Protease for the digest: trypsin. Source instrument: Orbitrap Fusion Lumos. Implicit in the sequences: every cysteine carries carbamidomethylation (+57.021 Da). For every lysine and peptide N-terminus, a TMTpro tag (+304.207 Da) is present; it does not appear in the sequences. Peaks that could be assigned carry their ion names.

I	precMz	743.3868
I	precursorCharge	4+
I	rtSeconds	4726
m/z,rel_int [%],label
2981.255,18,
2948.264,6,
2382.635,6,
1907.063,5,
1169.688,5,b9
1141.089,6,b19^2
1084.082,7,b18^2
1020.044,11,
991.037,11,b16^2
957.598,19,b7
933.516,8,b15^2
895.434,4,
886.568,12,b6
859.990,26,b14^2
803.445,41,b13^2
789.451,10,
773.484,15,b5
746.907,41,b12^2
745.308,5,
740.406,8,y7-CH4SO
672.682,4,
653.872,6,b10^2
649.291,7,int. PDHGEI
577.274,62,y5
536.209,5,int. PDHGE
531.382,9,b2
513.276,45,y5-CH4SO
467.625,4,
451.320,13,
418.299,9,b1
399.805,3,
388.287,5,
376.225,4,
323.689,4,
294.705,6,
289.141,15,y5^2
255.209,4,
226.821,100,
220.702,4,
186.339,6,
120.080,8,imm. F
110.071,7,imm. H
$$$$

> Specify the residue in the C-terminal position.
Arginine, R.

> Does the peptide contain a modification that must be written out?
Yes. Reportable: oxidation on M23.

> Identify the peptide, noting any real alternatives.
LIGGQIAPDHGEILFDGENIPAM(ox)SR
Conf.: secure, 99%

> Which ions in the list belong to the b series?
b1, b2, b5, b6, b7, b9, b10, b12, b13, b14, b15, b16, b18 and b19.

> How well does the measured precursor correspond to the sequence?
A theoretical m/z of 743.3883 puts the error at -2.0 ppm.

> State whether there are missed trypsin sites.
Count: 0.

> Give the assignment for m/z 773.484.
The ion b5 gives the peak at m/z 773.484; it corresponds to the first 5 residues (LIGGQ), charge 1+.